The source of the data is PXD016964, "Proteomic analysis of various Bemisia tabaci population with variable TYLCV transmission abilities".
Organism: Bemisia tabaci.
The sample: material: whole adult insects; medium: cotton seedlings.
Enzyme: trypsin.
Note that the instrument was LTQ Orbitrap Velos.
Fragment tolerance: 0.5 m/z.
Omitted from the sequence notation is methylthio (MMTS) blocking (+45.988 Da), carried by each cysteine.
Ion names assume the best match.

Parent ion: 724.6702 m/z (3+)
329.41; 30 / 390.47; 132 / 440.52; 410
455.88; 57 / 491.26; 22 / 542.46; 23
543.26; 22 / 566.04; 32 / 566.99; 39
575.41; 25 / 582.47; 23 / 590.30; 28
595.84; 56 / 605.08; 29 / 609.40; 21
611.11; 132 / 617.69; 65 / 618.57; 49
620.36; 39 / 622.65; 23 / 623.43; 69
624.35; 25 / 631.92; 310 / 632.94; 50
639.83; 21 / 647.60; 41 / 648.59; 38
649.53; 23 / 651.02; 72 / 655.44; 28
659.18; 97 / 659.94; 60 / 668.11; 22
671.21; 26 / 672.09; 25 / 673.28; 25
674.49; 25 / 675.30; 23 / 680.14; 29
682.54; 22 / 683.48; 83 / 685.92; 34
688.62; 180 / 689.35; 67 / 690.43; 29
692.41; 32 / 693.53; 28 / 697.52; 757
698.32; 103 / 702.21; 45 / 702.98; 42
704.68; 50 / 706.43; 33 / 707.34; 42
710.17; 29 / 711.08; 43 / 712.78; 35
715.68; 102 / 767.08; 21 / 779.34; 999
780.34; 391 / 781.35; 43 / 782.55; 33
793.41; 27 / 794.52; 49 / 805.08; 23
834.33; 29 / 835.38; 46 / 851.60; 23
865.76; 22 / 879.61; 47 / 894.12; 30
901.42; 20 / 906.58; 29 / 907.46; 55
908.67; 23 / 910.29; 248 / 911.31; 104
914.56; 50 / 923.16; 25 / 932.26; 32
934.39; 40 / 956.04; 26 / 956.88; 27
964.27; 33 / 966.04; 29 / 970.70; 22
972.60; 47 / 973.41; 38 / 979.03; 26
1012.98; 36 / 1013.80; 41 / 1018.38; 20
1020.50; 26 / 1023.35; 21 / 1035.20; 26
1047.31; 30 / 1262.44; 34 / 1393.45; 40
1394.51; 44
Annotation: y(6) = 779.34, y(6)++ = 390.47, y(7) = 910.29, b(7) = 835.38, b(8) = 934.39, b(11)++ = 631.92, b(12)++ = 697.52, b(12)-H2O++ = 688.62, y(10)-H2O++ or y(10)-NH3++ = 611.11, y(6) isotope = 780.34, y(7) isotope = 911.31
Plausible peptides: {"SKEPFMDVTNLMPDQEYK": "very strong"}
Formula: C95H146N22O32S2; Backbone bonds with an ion: 4 of 17; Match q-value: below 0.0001; From protein: non-specific serine/threonine protein kinase (BEMITA_LOCUS13833, A0A9P0AP93); Species: Bemisia tabaci; Neutral mass: 2170.989 Da